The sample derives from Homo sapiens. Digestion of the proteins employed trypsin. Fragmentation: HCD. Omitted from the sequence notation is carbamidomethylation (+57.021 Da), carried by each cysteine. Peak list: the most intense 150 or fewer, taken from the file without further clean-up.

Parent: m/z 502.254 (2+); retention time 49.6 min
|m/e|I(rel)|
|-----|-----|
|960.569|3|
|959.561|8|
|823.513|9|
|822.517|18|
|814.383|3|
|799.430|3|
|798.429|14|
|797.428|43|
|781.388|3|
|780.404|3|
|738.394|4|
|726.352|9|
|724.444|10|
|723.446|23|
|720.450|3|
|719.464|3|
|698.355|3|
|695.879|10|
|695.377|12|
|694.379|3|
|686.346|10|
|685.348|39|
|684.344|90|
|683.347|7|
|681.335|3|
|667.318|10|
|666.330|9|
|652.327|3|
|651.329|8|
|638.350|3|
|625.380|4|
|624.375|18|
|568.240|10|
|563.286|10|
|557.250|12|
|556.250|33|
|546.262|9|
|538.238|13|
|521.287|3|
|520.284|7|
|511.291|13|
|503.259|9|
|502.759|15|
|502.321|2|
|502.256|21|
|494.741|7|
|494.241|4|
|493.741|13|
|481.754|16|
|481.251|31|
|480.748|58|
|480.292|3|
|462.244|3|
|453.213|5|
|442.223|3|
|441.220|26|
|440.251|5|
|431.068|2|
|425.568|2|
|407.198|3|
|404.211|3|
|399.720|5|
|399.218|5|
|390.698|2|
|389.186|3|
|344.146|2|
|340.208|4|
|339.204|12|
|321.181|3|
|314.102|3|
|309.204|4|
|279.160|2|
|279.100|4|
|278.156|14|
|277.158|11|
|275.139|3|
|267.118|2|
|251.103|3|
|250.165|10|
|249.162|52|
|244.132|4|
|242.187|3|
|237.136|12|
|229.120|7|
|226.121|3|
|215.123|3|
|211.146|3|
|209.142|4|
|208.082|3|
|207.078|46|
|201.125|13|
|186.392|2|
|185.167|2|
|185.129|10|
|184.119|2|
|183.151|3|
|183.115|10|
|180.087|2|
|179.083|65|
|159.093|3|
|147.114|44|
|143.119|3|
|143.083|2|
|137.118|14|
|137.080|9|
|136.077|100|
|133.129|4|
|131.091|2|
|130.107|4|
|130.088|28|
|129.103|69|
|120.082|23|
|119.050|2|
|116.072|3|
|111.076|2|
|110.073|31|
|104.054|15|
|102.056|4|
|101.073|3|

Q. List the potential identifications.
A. (carb)-YIKDYMK, probability 99%

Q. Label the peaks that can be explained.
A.
- y1, 147.114
- y2, 278.156
- y3, 441.220
- y4, 556.250
- y5, 684.344
- y6, 797.428
- y6++, 399.218
- b1, 207.078
- b4, 563.286
- b5, 726.352
- y1-H2O, 129.103
- y1-NH3, 130.088
- y4-H2O, 538.238
- y5-H2O, 666.330
- y5-NH3, 667.318
- y6-NH3, 780.404
- b4-NH3, 546.262
- a1, 179.083
- a5, 698.355
- parent-NH3++, 493.741
- parent++, 502.256
- internal IK, 242.187
- internal KD, 244.132
- internal DY-CO, 251.103
- internal DY, 279.100
- internal KDY, 407.198
- internal IKDY, 520.284
- immonium M, 104.054
- immonium Y, 136.077
- y1-H2O isotope, 130.107
- y1-NH3 isotope, 131.091
- immonium Y isotope, 137.080
- a1 isotope, 180.087
- b1 isotope, 208.082
- y2 isotope, 279.160
- y3 isotope, 442.223
- parent-NH3++ isotope, 494.241
- parent++ isotope, 502.759
- parent++ 2nd isotope, 503.259
- internal IKDY isotope, 521.287
- y4 isotope, 557.250
- y5 isotope, 685.348
- y5 2nd isotope, 686.346
- y6 isotope, 798.429
- y6 2nd isotope, 799.430

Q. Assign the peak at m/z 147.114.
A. m/z 147.114 = y1; the last residue (K), charge 1+.

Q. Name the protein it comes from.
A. Translationally-controlled tumor protein (TPT1, P13693), residues 91 to 97; the same sequence is also encoded elsewhere (other genes: 1).

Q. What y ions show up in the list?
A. y1, y2, y3, y4, y5 and y6.

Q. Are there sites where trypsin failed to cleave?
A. Yes, 1; the enzyme did not cut after K3.